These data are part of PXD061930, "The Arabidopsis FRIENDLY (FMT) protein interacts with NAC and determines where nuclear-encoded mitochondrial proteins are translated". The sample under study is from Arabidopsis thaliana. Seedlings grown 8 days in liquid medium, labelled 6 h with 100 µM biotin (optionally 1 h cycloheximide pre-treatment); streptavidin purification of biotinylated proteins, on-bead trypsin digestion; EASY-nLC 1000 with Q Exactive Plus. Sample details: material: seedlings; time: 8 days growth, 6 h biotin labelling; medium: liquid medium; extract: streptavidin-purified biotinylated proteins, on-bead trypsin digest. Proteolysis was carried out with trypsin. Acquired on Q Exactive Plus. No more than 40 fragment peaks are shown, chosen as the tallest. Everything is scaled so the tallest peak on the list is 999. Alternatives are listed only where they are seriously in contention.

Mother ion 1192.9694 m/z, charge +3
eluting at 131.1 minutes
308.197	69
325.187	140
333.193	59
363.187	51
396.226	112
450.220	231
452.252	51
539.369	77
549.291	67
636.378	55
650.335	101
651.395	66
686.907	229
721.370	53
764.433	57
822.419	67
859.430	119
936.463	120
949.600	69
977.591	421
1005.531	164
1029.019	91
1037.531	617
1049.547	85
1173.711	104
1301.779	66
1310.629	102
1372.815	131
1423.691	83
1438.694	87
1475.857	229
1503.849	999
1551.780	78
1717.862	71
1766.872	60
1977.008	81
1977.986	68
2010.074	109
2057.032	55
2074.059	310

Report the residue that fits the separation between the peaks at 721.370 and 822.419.
The residue matching the gap of 101.049 is threonine (T), residue mass 101.048.

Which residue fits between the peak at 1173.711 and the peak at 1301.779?
A gap of 128.068 fits glutamine (Q), residue mass 128.059.

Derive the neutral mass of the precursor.
Neutral mass = 3 × (m/z − 1.00728) = 3575.886 Da.

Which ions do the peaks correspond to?
363.187 -> y3, 450.220 -> y4, 549.291 -> y5, 650.335 -> y6, 721.370 -> y7, 822.419 -> y8, 936.463 -> y9, 1049.547 -> y10, 1310.629 -> y12, 1438.694 -> y13, 1551.780 -> y14, 1766.872 -> y16, 1977.008 -> y18, 2074.059 -> y19, 1037.531 -> y19++, 539.369 -> b5, 977.591 -> b10, 1173.711 -> b12, 1301.779 -> b13, 651.395 -> b13++, 1372.815 -> b14, 686.907 -> b14++, 1503.849 -> b15, 2057.032 -> y19-NH3, 1005.531 -> y19-CH4SO++, 1029.019 -> y19-NH3++, 949.600 -> a10, 1475.857 -> a15, 308.197 -> internal PPL, 325.187 -> internal PVQ, 396.226 -> internal PVQA, 636.378 -> internal PPLSQL

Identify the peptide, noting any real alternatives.
#1 GLLVRPQGGVPVQAMPPLSQLQNM[Oxidation]INTATVSSEK, 99%

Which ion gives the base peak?
m/z 1503.849 corresponds to b15, i.e. the first 15 residues (GLLVRPQGGVPVQAM), charge 1+.

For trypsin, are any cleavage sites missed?
None were missed.

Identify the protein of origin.
Clustered mitochondria protein (FMT, F4J5S1), residues 1329 to 1362 (other genes whose proteins hold it: 5).